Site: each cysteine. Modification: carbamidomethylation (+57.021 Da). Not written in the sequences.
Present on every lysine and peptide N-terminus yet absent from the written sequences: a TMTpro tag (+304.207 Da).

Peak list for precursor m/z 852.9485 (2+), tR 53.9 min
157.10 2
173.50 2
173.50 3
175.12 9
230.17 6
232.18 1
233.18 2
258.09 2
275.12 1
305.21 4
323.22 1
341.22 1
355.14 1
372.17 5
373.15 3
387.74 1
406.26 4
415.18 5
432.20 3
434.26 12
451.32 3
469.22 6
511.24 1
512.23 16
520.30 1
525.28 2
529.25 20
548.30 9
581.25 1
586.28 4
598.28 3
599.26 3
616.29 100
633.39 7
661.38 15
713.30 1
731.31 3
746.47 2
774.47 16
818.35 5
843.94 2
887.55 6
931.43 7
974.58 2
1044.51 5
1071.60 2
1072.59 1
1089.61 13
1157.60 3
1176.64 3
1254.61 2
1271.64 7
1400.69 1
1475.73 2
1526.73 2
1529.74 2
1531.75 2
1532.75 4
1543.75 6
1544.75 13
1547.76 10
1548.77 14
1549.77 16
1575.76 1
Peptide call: ENLLLSDSPPCR, 0.99
Monoisotopic mass: 1703.8837 Da; Error: -0.7 ppm; Protein's organism: Rattus norvegicus; Neutral mass: 1703.882 Da
Marked peaks: 175.12: y1, 258.09: int PC, 305.21: tag ion, 341.22: int NLL, 355.14: int PPC, 406.26: a1, 415.18: y3-NH3, 432.20: y3, 434.26: b1, 511.24: y4-H2O, 512.23: y4-NH3, 520.30: a2, 529.25: y4, 548.30: b2, 598.28: y5-H2O, 599.26: y5-NH3, 616.29: y5, 633.39: a3, 661.38: b3, 713.30: y6-H2O, 731.31: y6, 746.47: a4, 774.47: b4, 818.35: y7, 843.94: parent-H2O++, 887.55: b5, 931.43: y8, 974.58: b6, 1044.51: y9, 1071.60: b7-H2O, 1072.59: b7-NH3, 1089.61: b7, 1157.60: y10, 1176.64: b8, 1254.61: y11-NH3, 1271.64: y11

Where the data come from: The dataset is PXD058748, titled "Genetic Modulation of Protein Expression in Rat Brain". The origin of the sample is Rattus norvegicus. Recorded for this sample: material: whole brain. enzyme=trypsin. Instrument = Orbitrap Fusion; fragmentation = HCD.